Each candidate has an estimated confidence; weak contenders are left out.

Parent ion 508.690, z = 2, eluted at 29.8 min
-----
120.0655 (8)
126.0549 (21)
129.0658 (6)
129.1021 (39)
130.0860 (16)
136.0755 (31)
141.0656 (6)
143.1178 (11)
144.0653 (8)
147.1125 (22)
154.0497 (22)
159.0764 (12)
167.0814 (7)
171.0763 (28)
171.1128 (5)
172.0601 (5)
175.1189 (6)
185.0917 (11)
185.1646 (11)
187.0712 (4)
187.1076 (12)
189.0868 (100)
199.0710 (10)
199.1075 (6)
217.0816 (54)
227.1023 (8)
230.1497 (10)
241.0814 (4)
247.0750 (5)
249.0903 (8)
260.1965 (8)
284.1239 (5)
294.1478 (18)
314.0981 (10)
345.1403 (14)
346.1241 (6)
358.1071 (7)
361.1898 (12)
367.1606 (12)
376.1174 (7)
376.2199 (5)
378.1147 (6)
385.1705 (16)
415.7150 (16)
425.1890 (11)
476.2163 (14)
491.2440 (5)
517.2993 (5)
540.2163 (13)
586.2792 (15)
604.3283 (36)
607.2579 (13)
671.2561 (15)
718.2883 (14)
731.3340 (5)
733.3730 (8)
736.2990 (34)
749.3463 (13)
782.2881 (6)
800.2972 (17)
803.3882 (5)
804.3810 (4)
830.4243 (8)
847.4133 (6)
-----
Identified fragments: {"y1 +K": 147.11, "y2 +M[Oxidation]": 294.15, "y3 +M": 425.19, "y4 +D": 540.22, "y5 +M": 671.26, "y6 +E": 800.30, "b2 +SE": 217.08, "b3 +E": 346.12, "y1-H2O": 129.10, "y1-NH3": 130.09, "y2-CH4SO": 230.15, "y3-CH4SO": 361.19, "y4-CH4SO": 476.22, "y5-CH4SO": 607.26, "y6-CH4SO": 736.30, "y6-H2O": 782.29, "b2-H2O": 199.07, "a2": 189.09, "int. EMD-H2O": 358.11, "int. EMD": 376.12, "int. MDM": 378.11}
Top hit: SEEMDMM[Oxidation]K
Match probability: 0.95
Modifications: oxidation on M7
Formula: C38H65N9O17S3
Calculated mass: 1015.3661 Da
Share of listed intensity explained: 48%
Order not fixed by the main ion series: S1-E2

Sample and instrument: Sample origin: Marchantia polymorpha. Digestion was done with trypsin. Acquisition: HCD on Orbitrap Exploris 480.